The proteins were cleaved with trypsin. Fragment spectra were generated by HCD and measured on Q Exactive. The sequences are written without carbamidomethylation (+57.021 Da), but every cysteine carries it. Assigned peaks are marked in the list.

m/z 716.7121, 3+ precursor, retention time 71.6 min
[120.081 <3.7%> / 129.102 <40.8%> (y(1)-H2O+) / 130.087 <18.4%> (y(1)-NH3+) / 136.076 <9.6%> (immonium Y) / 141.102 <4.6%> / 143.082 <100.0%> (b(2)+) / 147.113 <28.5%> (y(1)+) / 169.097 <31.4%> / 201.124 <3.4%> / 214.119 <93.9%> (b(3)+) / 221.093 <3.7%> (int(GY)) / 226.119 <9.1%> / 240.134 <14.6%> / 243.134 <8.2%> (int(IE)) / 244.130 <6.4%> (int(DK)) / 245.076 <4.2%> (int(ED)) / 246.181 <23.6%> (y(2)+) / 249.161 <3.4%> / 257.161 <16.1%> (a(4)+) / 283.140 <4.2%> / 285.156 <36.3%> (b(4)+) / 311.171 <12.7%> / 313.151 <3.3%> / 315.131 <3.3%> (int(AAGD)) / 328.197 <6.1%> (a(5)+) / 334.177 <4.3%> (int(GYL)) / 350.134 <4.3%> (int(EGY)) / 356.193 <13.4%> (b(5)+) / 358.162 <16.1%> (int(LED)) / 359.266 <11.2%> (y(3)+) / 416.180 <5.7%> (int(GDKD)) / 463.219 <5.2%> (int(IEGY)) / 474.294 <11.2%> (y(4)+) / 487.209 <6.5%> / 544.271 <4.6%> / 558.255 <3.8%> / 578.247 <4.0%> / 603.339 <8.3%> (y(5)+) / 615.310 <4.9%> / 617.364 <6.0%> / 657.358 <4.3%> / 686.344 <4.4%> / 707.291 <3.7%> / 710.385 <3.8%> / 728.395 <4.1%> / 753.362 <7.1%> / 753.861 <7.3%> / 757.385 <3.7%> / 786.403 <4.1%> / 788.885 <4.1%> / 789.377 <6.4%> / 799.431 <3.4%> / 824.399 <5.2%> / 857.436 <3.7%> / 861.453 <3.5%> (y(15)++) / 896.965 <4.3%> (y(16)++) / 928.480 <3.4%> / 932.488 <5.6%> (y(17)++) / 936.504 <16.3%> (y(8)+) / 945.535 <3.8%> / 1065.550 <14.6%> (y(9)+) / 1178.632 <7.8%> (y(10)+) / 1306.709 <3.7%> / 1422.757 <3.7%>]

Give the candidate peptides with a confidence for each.
AAAAAAGDKDKIEGYLEDIVK, confident, 99%

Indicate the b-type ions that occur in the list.
b2, b3, b4 and b5.

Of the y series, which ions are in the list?
y1, y2, y3, y4, y5, y8, y9, y10, y15, y16 and y17.

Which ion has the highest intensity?
Identity of m/z 143.082: b(2)+ - the first 2 residues (AA), charge 1+.

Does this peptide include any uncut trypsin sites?
The missed-cleavage count is 2, with no cut after K9 and K11.